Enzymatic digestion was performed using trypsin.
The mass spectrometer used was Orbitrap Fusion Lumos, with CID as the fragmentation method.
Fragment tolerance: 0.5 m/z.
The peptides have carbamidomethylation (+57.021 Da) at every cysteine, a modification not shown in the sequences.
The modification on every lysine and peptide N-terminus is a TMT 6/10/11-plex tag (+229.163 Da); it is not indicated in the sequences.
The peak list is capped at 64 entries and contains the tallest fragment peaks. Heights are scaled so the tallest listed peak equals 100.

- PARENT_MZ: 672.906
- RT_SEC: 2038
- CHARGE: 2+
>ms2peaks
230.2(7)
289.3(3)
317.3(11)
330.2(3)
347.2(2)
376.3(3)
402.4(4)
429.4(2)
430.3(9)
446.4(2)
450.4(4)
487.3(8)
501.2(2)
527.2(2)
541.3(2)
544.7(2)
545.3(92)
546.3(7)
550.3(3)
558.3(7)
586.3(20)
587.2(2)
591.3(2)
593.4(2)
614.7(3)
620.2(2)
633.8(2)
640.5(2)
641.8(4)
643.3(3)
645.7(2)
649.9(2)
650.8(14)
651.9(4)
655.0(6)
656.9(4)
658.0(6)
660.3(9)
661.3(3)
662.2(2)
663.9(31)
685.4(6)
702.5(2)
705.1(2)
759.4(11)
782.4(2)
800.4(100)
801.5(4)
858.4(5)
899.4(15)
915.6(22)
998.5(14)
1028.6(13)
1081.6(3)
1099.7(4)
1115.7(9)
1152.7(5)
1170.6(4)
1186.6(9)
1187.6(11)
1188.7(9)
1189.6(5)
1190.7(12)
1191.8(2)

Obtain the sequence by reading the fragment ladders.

Precursor neutral mass is 1343.797 Da (m/z 672.906, charge state 2+).

Stepping through the y ions from the C-terminus, beginning from water plus a proton (19.018):
y 347.2: +328.2 = a gap, not read here
y 446.4: +99.2 = V
y 545.3: +98.9 = V
y 660.3: +115.0 = D
y 759.4: +99.1 = V
y 858.4: +99.0 = V
y 915.6: +57.2 = G
y 1028.6: +113.0 = L/I
From the last y ion up to MH+: 316.2 = S with the terminal +229.16

b series, N-terminal end first, starting from the mass of a proton (1.007):
b1 317.3: +316.3 = S with the terminal +229.16
b2 430.3: +113.0 = L/I
b3 487.3: +57.0 = G
b4 586.3: +99.0 = V
b5 685.4: +99.1 = V
b6 800.4: +115.0 = D
b7 899.4: +99.0 = V
b8 998.5: +99.1 = V
b9 1099.7: +101.2 = T
b10 1170.6: +70.9 = A
Last b ion to whole peptide (MH+, less water): 156.2 = R

Match: SLGVVDVVTAR, calculated mass 1343.798 Da. The ladders do not distinguish L from I.

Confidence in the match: secure, 99%
Annotation: 289.3: a1; 317.3: b1; 330.2: y3-NH3; 347.2: y3; 402.4: a2; 430.3: b2; 446.4: y4; 487.3: b3; 527.2: y5-H2O; 545.3: y5; 546.3: y5 isotope; 558.3: a4; 586.3: b4; 587.2: b4 isotope; 643.3: y6-NH3; 660.3: y6; 661.3: y6 isotope; 663.9: p-H2O++; 685.4: b5; 759.4: y7; 782.4: b6-H2O; 800.4: b6; 801.5: b6 isotope; 858.4: y8; 899.4: b7; 915.6: y9; 998.5: b8; 1028.6: y10; 1081.6: b9-H2O; 1099.7: b9; 1152.7: b10-H2O; 1170.6: b10